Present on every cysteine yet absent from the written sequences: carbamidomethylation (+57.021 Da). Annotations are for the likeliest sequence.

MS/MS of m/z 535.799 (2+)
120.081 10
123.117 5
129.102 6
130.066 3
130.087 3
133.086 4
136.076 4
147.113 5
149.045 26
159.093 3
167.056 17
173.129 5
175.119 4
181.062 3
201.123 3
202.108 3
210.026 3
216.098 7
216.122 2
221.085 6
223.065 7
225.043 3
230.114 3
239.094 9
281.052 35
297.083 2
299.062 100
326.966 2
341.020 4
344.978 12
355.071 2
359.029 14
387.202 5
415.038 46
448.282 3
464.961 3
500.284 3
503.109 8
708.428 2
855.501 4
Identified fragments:
147.113  y1
448.282  y4
708.428  y6
855.501  y7
216.098  b2
129.102  y1-H2O
130.087  y1-NH3
120.081  immonium F
Plausible peptides:
1. SQFFITTVK [leaning]

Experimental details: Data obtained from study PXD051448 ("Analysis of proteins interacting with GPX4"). Species of origin: Homo sapiens. The study identifies proteins that interact with GPX4. A375 and 293T cells were infected with lentivirus encoding Flag-GPX4 or empty vector, and Flag-tagged complexes were enriched with anti-Flag magnetic beads and analysed by LC-MS/MS, with the empty vector as pull-down control in each cell line. Enzymatic digestion was performed using trypsin. Setup: LTQ Orbitrap, HCD.